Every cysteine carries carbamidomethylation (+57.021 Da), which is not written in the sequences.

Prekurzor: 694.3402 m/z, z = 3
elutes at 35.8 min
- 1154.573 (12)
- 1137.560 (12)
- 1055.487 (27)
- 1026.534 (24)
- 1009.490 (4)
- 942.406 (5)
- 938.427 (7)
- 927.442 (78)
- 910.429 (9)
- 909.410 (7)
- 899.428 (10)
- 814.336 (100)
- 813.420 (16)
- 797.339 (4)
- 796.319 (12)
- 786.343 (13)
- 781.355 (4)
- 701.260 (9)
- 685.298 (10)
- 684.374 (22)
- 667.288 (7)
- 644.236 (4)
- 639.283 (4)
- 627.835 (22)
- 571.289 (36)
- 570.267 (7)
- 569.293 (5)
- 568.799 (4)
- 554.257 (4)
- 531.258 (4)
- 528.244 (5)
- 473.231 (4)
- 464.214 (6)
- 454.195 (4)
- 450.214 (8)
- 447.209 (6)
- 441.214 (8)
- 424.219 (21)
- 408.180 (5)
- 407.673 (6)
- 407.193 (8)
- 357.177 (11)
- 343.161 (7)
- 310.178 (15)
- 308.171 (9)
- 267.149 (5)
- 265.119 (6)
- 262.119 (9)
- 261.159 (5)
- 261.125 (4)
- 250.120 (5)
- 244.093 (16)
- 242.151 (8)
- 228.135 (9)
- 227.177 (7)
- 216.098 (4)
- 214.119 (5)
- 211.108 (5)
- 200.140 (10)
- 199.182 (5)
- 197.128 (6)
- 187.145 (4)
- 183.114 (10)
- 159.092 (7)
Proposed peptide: IGHFDDEIQVNELFNYK
How sure: 99%
Runners-up: none in contention
Elemental formula: C95H137N23O30
Calculated mass: 2079.9902 Da
Share of listed intensity explained: 77%
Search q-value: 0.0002
Neutral mass: 2079.999 Da
Cleavage: one end was not made by the enzyme
Residues whose order the peaks leave open: I1-H3, F4-D5, Y16-K17
Explained peaks:
- 1154.573 (12) y9+
- 1137.560 (12) y9-NH3+
- 1055.487 (27) b9+
- 1026.534 (24) y8+
- 1009.490 (4) y8-NH3+
- 942.406 (5) ?
- 938.427 (7) ?
- 927.442 (78) y7+
- 910.429 (9) y7-NH3+
- 909.410 (7) b8-H2O+
- 899.428 (10) ?
- 814.336 (100) b7+
- 813.420 (16) y6+
- 797.339 (4) ?
- 796.319 (12) b7-H2O+
- 786.343 (13) a7+
- 781.355 (4) ?
- 701.260 (9) ?
- 685.298 (10) b6+
- 684.374 (22) y5+
- 667.288 (7) b6-H2O+
- 644.236 (4) ?
- 639.283 (4) ?
- 627.835 (22) ?
- 571.289 (36) y4+
- 570.267 (7) b5+
- 569.293 (5) y9-NH3++
- 568.799 (4) y9-H2O++
- 554.257 (4) y4-NH3+
- 531.258 (4) ?
- 528.244 (5) b9++
- 473.231 (4) ?
- 464.214 (6) b8++
- 454.195 (4) ?
- 450.214 (8) ?
- 447.209 (6) ?
- 441.214 (8) ?
- 424.219 (21) y3+
- 408.180 (5) ?
- 407.673 (6) b7++
- 407.193 (8) y3-NH3+
- 357.177 (11) internal NEL
- 343.161 (7) internal VNE
- 310.178 (15) y2+
- 308.171 (9) b3+
- 267.149 (5) ?
- 265.119 (6) ?
- 262.119 (9) internal FN
- 261.159 (5) internal LF
- 261.125 (4) ?
- 250.120 (5) ?
- 244.093 (16) internal NE
- 242.151 (8) internal IQ
- 228.135 (9) internal QV
- 227.177 (7) ?
- 216.098 (4) internal NE-CO
- 214.119 (5) internal VN
- 211.108 (5) ?
- 200.140 (10) internal QV-CO
- 199.182 (5) ?
- 197.128 (6) ?
- 187.145 (4) ?
- 183.114 (10) ?
- 159.092 (7) ?

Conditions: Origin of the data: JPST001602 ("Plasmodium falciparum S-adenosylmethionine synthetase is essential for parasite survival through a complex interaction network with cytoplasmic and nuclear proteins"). Sample conditions: organism: Plasmodium falciparum; strain: NF54; extract: streptavidin pull-down of biotinylated proteins; method: nanoLC-MS/MS Orbitrap Exploris 480 DDA positive mode. Digestion enzyme: trypsin. Acquired with HCD fragmentation.